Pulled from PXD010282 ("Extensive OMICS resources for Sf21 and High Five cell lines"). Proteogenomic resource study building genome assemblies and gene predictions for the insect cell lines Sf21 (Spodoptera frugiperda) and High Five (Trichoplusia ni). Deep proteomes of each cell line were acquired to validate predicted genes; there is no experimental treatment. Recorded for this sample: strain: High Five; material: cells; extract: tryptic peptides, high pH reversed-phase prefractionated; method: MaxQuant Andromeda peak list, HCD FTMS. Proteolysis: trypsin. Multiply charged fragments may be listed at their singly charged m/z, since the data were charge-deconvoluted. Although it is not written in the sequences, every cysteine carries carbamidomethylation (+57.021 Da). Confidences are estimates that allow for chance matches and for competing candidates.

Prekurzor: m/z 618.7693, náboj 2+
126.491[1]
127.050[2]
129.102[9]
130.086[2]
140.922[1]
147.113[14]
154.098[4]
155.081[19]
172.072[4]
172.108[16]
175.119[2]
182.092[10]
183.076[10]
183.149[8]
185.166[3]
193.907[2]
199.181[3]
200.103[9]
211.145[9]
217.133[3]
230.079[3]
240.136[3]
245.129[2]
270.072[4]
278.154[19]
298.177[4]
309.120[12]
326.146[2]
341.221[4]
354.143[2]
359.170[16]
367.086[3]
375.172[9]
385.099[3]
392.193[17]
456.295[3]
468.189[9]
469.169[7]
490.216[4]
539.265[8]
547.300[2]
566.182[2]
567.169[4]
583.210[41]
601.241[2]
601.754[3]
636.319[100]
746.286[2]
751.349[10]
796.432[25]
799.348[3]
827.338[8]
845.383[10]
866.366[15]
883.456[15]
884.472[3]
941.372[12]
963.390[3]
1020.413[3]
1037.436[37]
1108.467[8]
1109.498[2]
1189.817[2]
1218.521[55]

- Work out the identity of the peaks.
  y1 147.11
y2 278.15
y3 392.19
y4 539.27
y5 636.32
y6 751.35
y7 866.37
y9 1037.44
y10 1108.47
b2 200.10
y1-H2O 129.10
y1-NH3 130.09
y3-NH3 375.17
y8-NH3 963.39
y9-NH3 1020.41
b2-H2O 182.09
b2-NH3 183.08
b4-NH3 354.14
b5-H2O 468.19
b5-NH3 469.17
b6-H2O 583.21
b8-H2O 827.34
b9-H2O 941.37
a2 172.11
internal GN 172.07
internal PF-CO 217.13
internal ND 230.08
internal PF 245.13
internal PFN 359.17
internal PFNM 490.22

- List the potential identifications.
  - QAGNDDPFNMK | firm, 99%

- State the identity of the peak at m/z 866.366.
  Ion: y7. m/z: 866.366. Corresponds to the last 7 residues (DDPFNMK), charge 1+.

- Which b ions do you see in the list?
  b2.